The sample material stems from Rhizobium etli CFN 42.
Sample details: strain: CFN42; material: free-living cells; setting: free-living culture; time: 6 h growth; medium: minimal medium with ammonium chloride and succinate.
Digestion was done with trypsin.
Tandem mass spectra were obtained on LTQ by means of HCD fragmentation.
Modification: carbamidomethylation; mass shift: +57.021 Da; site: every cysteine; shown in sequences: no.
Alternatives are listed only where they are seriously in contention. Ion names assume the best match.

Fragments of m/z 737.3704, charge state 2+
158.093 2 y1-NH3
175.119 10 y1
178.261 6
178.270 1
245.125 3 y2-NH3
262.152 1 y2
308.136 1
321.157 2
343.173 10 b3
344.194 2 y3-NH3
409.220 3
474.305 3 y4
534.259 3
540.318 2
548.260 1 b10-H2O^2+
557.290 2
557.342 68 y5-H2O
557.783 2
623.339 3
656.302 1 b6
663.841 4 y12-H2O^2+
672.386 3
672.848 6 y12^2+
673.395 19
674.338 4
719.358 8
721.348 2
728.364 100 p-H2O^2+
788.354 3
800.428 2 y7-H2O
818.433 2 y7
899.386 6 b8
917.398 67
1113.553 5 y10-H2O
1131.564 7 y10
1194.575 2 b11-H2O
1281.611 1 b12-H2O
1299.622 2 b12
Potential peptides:
1. EGRPSENETLVSR (99%)
Mods: none
Formula: C59H100N20O24
Calculated monoisotopic mass: 1472.7219 Da
Error: +2.9 ppm
Cleavages seen: 7 of 12
Order not fixed by the main ion series: G2-R3, P4-E6, N7-E8, L10-V11